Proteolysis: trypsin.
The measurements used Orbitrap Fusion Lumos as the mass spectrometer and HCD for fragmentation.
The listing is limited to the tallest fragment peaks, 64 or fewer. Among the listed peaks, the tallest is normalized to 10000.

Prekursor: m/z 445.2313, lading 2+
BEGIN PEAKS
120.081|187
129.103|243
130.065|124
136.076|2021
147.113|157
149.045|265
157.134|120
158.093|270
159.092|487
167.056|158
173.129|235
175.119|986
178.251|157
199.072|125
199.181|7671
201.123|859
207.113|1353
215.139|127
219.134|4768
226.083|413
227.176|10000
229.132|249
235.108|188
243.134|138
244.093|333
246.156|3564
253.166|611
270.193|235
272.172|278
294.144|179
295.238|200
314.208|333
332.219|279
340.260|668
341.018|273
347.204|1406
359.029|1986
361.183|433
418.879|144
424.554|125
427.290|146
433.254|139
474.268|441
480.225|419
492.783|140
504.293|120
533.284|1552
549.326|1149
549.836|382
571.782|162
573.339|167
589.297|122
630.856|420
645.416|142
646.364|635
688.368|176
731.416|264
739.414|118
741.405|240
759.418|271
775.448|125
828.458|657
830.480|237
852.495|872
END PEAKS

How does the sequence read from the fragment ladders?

The precursor m/z of 445.2313 at charge 2+ translates to a neutral mass of 888.448 Da.

y series, C-terminal end first, starting from the mass of water plus a proton (19.018):
y1 175.119: +156.101 = R
y2 246.156: +71.037 = A
y3 347.204: +101.048 = T
y4 533.284: +186.080 = W
y5 646.364: +113.080 = L/I
Last y ion to whole peptide (MH+): 243.09 = a gap, perhaps D + Q, or E + N, or G + W

Putting the steps together: [gap 243.09]LWTAR. This is not a full sequence. Read L as L or I.

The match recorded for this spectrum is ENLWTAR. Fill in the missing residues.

243.09 = EN (calculated 243.086)
Whole peptide: calculated 888.445 Da, measured 888.448.

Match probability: 98%
What each peak is: 158.09 = y_1-NH3; 159.09 = imm. W; 175.12 = y_1; 226.08 = b_2-H2O; 229.13 = y_2-NH3; 244.09 = b_2; 246.16 = y_2; 347.20 = y_3; 533.28 = y_4; 646.36 = y_5